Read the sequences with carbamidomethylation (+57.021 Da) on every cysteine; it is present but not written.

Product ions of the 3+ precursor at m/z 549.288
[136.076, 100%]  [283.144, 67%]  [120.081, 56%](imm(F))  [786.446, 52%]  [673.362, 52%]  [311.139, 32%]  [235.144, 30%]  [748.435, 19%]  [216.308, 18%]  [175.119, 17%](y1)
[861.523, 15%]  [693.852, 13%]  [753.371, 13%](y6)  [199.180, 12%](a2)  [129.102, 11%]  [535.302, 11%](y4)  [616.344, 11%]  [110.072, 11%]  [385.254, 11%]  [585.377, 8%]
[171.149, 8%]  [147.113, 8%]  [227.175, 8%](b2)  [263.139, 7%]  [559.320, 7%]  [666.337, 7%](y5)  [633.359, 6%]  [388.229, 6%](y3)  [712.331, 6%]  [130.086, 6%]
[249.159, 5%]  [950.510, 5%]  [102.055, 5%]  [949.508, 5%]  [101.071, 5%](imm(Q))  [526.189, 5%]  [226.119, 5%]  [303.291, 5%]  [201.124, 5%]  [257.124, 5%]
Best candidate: LIQQPQNASMFVNR
Assignment confidence: probable
PTMs: none; Chemical formula: C71H116N22O21S; Explained intensity: 20%; Backbone bonds with an ion: 6 of 13; Source protein: 4-aminobutyrate aminotransferase, mitochondrial (ABAT, P80404)

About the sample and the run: Sample species: Homo sapiens. Conditions of this sample: material: brain tissue; clinical group: control. Digested with trypsin. Mass spectrometer: Q Exactive HF. Fragmentation method: HCD.